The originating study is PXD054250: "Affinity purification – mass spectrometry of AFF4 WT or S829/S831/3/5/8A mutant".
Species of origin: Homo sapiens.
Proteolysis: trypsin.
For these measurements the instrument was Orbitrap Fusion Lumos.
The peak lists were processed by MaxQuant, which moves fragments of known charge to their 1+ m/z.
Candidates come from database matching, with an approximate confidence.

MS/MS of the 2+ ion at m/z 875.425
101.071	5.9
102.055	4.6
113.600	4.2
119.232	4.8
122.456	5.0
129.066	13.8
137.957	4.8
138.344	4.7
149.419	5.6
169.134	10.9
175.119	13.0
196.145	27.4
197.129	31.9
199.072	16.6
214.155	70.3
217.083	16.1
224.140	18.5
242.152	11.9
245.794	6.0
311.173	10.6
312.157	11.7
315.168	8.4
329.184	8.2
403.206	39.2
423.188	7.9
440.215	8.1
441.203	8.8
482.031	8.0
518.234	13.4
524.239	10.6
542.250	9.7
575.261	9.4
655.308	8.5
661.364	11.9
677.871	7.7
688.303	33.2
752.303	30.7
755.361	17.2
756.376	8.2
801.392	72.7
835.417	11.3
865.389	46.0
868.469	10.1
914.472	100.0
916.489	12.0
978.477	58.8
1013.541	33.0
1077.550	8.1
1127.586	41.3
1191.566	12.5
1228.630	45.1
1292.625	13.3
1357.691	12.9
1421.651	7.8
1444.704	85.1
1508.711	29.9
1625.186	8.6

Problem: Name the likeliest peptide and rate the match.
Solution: QISETNVILSM[Oxidation]DNNR (confident)

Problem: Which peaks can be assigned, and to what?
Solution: y1 +R = 175.12; y3 +NN = 403.21; y4 +D = 518.23; y6 +SM[Oxidation] = 752.30; y7 +L = 865.39; y8 +I = 978.48; y9 +V = 1077.55; y11 +TN = 1292.63; y13 +SE = 1508.71; b2 +QI = 242.15; b3 +S = 329.18; y6-CH4SO = 688.30; y7-CH4SO = 801.39; y8-CH4SO = 914.47; y9-CH4SO = 1013.54; y10-CH4SO = 1127.59; y11-CH4SO = 1228.63; y13-CH4SO = 1444.70; b2-H2O = 224.14; b3-H2O = 311.17; b3-NH3 = 312.16; b4-H2O = 440.22; b4-NH3 = 441.20; b5-NH3 = 542.25; b6-H2O = 655.31; b7-NH3 = 755.36; a1 = 101.07; a2 = 214.16; int(TNV) = 315.17; E immonium = 102.06